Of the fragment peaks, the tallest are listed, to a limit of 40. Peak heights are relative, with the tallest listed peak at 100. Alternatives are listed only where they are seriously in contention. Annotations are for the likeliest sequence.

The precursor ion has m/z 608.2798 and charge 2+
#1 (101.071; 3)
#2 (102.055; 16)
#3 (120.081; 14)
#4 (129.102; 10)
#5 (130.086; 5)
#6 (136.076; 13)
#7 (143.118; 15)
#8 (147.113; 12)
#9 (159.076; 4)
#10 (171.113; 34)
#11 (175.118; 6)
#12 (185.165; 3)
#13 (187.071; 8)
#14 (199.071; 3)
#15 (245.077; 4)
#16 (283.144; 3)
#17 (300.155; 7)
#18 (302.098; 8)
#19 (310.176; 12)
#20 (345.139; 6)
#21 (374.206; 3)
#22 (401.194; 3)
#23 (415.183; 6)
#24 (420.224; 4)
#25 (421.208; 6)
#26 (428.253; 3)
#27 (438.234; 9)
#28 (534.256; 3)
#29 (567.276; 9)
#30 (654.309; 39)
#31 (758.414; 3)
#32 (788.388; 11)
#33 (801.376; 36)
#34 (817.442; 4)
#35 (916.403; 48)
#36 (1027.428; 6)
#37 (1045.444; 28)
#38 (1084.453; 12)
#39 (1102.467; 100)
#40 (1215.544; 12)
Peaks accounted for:
  101.071 imm Q
  102.055 imm E
  120.081 imm F
  129.102 y1-H2O
  130.086 y1-NH3
  136.076 imm Y
  143.118 a2
  147.113 y1
  159.076 internal-GE-CO
  171.113 b2
  187.071 internal-GE
  245.077 internal-ED
  300.155 b3
  302.098 internal-GED
  310.176 y2
  345.139 internal-SEQ
  401.194 y6²⁺
  415.183 b4
  420.224 y3-H2O
  421.208 y3-NH3
  438.234 y3
  567.276 y4
  654.309 y5
  801.376 y6
  916.403 y7
  1027.428 y8-H2O
  1045.444 y8
  1084.453 y9-H2O
  1102.467 y9
  1215.544 p
Likeliest peptide: LGEDFSEQYK
Confidence in the match: 99%
PTMs: none
Elemental formula: C54H78N12O20
Monoisotopic mass: 1214.5455 Da
Precursor error: -0.4 ppm
Cleavages seen: 9 of 9
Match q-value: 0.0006

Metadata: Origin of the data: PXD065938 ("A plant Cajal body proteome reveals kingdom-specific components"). Organism of origin: Nicotiana benthamiana. Sample details: material: leaf nuclear fractions and isolated Cajal bodies; extract: fluorescence-activated sorted nuclei and particles, crosslink reversed; method: label-free, Orbitrap Exploris 480, top20 HCD; pooled peak list. Enzyme: trypsin. Fragments with a clear isotope pattern were recalculated as singly charged ions.